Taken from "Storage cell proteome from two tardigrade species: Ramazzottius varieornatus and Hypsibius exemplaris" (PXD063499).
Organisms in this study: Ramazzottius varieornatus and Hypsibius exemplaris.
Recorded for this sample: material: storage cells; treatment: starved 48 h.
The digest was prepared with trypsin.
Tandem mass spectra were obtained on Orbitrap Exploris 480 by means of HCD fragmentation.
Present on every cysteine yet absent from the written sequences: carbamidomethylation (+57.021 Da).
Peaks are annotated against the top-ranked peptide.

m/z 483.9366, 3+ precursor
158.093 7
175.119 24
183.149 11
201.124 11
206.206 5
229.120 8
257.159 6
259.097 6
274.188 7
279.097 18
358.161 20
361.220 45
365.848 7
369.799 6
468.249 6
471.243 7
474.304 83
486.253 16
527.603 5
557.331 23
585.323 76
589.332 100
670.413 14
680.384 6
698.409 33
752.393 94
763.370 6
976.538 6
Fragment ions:
y1-NH3	158.09
y1	175.12
int. LS	201.12
int. VE	229.12
y2-NH3	257.16
y2	274.19
int. YD	279.10
int. VEE	358.16
y3	361.22
b4-H2O	468.25
int. EEVI	471.24
y4	474.30
b4	486.25
a5	557.33
b5	585.32
y5	589.33
a6	670.41
b6	698.41
y6	752.39
Matches:
* KVEEVIYDLSVR (0.99)
Modifications: none; Elemental formula: C65H108N16O21; Error: +0.3 ppm; Bond coverage: 8 of 11; Measured neutral mass: 1448.788 Da